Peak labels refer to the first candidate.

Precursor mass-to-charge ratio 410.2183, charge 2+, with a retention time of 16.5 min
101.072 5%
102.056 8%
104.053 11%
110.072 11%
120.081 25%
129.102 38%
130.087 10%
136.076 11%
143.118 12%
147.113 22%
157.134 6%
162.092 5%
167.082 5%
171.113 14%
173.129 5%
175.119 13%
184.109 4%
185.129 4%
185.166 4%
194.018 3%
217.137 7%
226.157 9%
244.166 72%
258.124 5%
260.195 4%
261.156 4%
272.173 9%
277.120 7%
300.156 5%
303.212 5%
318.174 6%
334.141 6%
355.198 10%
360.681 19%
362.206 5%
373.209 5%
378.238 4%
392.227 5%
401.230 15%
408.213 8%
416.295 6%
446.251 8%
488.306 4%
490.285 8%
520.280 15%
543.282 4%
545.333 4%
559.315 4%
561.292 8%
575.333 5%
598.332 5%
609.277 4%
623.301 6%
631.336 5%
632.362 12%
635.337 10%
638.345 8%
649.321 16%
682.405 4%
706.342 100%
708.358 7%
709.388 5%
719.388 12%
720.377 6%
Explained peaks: 147.113 [y1 +K]; 244.166 [y2 +P]; 373.209 [y3 +E]; 520.280 [y4 +F]; 649.321 [y5 +E]; 706.342 [y6 +G]; 171.113 [b2 +LG]; 300.156 [b3 +E]; 129.102 [y1-H2O]; 130.087 [y1-NH3]; 226.157 [y2-H2O]; 355.198 [y3-H2O]; 143.118 [a2]; 277.120 [int. EF]; 334.141 [int. GEF]; 102.056 [imm E]; 120.081 [imm F]
First choice: LGEFEPK (confident, 99%)
Formula: C38H58N8O12; Theoretical neutral mass: 818.4174 Da; Precursor mass error: +5.6 ppm; Share of listed intensity explained: 54%; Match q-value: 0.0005; Protein: Dihydroxy-acid dehydratase (ilvD, Q6M0F3); Residues: 521-527; Species: Methanococcus maripaludis; Residues the ladder does not order: none

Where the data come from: The study's record names Nitratidesulfovibrio vulgaris str. Hildenborough and Methanococcus maripaludis S2. Sample details: treatment: monoculture; material: whole cells; medium: CCMA medium, anaerobic, 37 °C; time: stationary phase. Digestion protease: trypsin. Acquisition details: instrument Orbitrap Exploris 480, fragmentation HCD.